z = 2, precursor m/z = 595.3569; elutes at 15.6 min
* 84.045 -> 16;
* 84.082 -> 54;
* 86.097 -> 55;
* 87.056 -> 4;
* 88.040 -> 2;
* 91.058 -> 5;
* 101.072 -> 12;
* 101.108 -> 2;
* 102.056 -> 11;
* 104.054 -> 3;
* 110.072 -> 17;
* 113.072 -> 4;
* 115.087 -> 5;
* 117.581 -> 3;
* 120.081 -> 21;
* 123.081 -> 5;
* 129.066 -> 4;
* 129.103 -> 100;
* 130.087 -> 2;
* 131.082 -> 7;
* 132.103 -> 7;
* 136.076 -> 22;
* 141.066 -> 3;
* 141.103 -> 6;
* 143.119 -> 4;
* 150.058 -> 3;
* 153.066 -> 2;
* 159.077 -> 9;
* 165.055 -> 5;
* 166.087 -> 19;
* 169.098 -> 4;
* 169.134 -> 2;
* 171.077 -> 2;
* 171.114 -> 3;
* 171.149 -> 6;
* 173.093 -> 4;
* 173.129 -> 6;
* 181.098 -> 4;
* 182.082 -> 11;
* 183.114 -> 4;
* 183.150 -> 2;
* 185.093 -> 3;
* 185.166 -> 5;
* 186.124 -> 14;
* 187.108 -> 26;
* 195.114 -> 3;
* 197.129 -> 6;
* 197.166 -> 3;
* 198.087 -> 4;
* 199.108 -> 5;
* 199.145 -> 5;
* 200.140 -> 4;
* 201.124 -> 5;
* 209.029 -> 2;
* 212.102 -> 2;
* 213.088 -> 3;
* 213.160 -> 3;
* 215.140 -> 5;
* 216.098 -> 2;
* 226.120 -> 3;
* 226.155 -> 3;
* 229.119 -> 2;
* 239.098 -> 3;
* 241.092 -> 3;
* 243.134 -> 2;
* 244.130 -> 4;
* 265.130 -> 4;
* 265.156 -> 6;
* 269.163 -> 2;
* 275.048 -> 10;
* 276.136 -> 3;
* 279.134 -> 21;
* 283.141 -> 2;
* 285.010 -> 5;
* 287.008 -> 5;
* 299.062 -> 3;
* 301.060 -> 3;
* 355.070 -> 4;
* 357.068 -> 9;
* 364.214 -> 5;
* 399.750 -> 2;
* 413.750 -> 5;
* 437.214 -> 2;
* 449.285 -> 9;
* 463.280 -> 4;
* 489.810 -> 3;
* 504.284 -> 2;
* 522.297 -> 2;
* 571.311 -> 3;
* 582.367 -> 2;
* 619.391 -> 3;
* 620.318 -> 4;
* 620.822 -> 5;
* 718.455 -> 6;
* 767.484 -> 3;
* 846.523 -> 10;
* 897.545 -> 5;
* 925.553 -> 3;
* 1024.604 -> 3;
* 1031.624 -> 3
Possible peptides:
- GTGKQVRVVVF [98%]
Mods: none
Mass error: +1.1 ppm
Share of listed intensity explained: 27%
Source protein: Large ribosomal subunit protein uL1 (rplA, A0A0K2G9K8)
Protein positions: 64-74
Neutral mass: 1188.699 Da
Specificity: one end was not made by the enzyme
Explained peaks: 84.045: Imm-Q-NH3, 84.082: Imm-K-NH3, 101.072: Imm-Q, 101.108: Imm-K, 120.081: Imm-F, 131.082: a2, 141.066: b2-H2O, 159.077: b2, 166.087: y1, 198.087: b3-H2O, 216.098: b3, 265.156: y2, 364.214: b7^2, 413.750: b8^2, 463.280: b9^2, 571.311: b6, 619.391: y5, 718.455: y6, 846.523: y7, 925.553: b9, 1031.624: y9

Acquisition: Biological source: Nitrospira moscoviensis. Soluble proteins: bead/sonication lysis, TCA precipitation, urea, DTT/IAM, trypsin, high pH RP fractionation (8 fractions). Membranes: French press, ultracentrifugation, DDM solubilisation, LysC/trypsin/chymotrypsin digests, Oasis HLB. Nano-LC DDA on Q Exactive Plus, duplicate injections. Sample conditions: strain: M-1; genome: NZ_CP011801.1; material: cells; medium: NOB mineral salts medium with nitrite; setting: membrane bioreactor, steady state; extract: membrane protein fraction (DDM solubilised). The digest was prepared with chymotrypsin.